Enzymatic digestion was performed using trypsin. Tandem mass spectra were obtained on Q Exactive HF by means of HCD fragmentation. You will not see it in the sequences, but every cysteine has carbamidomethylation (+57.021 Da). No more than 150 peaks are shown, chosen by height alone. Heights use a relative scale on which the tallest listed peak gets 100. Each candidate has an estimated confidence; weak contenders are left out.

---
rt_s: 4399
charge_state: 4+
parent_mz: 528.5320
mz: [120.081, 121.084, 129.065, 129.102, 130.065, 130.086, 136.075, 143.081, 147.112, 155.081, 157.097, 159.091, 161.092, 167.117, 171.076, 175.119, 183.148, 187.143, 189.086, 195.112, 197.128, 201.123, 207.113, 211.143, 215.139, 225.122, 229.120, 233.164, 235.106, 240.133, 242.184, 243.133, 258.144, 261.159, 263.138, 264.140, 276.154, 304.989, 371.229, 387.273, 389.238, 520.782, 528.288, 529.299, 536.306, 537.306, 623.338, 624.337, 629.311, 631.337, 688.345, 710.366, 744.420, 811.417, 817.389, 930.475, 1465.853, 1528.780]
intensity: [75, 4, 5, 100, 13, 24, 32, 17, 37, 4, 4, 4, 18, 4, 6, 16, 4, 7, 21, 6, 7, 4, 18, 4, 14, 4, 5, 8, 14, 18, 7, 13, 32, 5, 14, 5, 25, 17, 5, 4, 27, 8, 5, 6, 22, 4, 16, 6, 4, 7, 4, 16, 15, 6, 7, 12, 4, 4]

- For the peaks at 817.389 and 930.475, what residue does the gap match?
  With a residue mass of 113.084, leucine or isoleucine (L/I) matches the gap of 113.086.

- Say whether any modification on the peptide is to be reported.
  Nope.

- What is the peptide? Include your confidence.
  STLKEEEIKEITSSFLEK
Estimated confidence: firm, 99%

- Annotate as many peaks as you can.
  120.081 [imm(F)], 121.084 [imm(F) 13C], 129.102 [y1-H2O+], 130.086 [y1-NH3+], 147.112 [y1+], 161.092 [a2+], 171.076 [b2-H2O+], 187.143 [internal TL-CO], 189.086 [b2+], 197.128 [internal TL-H2O], 207.113 [internal SF-CO], 215.139 [internal TL], 225.122 [internal EI-H2O], 233.164 [internal FL-CO], 235.106 [internal SF], 242.184 [internal LK], 243.133 [internal EI], 258.144 [y2-H2O+], 261.159 [internal FL], 276.154 [y2+], 371.229 [y3-H2O+], 389.238 [y3+], 520.782 [b9-H2O++], 536.306 [y4+], 537.306 [y4+ 13C], 623.338 [y5+], 624.337 [y5+ 13C], 688.345 [b6+], 710.366 [y6+], 811.417 [y7+], 817.389 [b7+], 930.475 [b8+]

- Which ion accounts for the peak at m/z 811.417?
  That peak, m/z 811.417, is y7+: the last 7 residues (TSSFLEK), charge 1+.